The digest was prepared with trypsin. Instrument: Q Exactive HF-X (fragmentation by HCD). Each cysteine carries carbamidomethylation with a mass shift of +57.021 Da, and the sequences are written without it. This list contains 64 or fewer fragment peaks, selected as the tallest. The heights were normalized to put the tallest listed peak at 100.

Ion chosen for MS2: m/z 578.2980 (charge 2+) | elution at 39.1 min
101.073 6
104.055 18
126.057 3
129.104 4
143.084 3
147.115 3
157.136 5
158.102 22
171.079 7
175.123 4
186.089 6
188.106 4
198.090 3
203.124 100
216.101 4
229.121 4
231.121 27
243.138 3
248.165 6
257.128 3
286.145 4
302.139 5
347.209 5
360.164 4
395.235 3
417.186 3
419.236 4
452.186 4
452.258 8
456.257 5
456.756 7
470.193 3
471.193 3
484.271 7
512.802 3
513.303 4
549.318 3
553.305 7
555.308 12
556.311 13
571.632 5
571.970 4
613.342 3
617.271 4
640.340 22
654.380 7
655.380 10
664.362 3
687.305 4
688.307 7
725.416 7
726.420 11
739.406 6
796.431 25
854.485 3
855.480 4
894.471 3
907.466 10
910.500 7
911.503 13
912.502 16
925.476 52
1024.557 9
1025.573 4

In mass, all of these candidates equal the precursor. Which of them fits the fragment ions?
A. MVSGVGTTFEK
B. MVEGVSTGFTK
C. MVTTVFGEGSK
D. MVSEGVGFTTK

Best fit: B
Matching b and y ions: 3 for A, 12 for B, 3 for C and 5 for D.

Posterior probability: 99%
Annotated peaks: 203.12 is a2; 925.48 is y9; 231.12 is b2; 796.43 is y8; 640.34 is y6; 104.06 is Imm-M; 907.47 is y9-18; 1024.56 is y10; 452.26 is y4; 553.31 is y5; 739.41 is y7; 248.17 is y2; 129.10 is y1-18; 360.16 is b3; 286.15 is internal VEG; 229.12 is internal VE; 417.19 is b4; 147.12 is y1; 395.24 is y3